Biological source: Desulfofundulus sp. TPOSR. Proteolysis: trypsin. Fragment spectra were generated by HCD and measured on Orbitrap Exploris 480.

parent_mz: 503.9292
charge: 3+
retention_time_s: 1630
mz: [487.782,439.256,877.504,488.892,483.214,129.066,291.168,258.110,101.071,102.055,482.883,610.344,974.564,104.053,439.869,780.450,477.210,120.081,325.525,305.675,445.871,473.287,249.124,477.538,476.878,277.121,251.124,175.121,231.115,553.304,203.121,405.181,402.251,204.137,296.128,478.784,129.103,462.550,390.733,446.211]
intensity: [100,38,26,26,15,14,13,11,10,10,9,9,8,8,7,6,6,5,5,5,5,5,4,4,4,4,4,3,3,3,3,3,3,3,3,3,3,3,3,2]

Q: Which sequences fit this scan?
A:
  GAEFMPPGIHAGGLR 0.99

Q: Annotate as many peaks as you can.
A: y_1 175.121, y_4 402.251, y_5 473.287, y_6 610.344, y_6^2 305.675, y_8 780.450, y_8^2 390.733, y_9 877.504, y_9^2 439.256, y_10 974.564, y_10^2 487.782, y_11^2 553.304, b_2 129.066, b_3 258.110, b_4 405.181, a_2 101.071, int. EF-CO 249.124, int. EF 277.121, imm E 102.055, imm M 104.053, imm F 120.081